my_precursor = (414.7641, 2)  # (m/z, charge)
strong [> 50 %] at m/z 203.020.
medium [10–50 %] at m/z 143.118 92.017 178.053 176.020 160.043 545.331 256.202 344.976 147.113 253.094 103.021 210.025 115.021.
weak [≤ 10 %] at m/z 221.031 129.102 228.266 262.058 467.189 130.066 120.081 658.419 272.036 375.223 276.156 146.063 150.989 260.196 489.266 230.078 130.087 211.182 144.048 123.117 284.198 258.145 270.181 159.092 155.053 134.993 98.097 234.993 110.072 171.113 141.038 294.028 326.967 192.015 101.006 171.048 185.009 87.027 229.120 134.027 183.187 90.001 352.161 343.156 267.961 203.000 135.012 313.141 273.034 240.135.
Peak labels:
147.11 y1
276.16 y2
375.22 y3
545.33 y5
658.42 y6
171.11 b1
284.20 b2
129.10 y1-H2O
130.09 y1-NH3
258.15 y2-H2O
143.12 a1
256.20 a2
270.18 internal GIV
Top hit: (+57.02)-LIGIVEK
How sure: 55%

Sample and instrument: The sample was obtained from Temnothorax nylanderi. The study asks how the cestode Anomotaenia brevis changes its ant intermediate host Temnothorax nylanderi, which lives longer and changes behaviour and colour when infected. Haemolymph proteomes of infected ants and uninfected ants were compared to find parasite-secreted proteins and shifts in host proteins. Digestion protease: trypsin. Setup: Q Exactive HF, HCD.